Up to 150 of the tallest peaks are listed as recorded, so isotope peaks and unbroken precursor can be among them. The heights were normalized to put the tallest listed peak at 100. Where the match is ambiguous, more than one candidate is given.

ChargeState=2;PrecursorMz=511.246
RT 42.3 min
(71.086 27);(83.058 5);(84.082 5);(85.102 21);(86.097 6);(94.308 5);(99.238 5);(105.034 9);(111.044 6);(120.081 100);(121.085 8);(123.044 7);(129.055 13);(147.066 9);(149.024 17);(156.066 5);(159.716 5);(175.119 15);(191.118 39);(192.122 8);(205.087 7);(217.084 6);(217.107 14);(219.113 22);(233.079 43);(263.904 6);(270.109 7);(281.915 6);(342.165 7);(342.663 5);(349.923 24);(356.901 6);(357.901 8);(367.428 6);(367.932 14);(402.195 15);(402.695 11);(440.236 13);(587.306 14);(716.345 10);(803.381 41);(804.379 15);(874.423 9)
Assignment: FASEFHQR
Chance of being right: 99%
Close rivals: -
PTMs: none; Formula: C46H64N14O13; Monoisotopic mass: 1020.4777 Da; Neutral mass: 1020.477 Da
Identified fragments: immonium F (120.08), immonium F isotope (121.09), y1 (175.12), a2 (191.12), a2 isotope (192.12), int. SE (217.08), b2 (219.11), y6²⁺ (402.20), y6²⁺ isotope (402.70), y3 (440.24), y4 (587.31), y5 (716.35), y6 (803.38), y6 isotope (804.38), y7 (874.42)

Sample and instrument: Taxonomy: Arabidopsis thaliana. Cleavage enzyme: trypsin. The mass spectrometer was Q Exactive.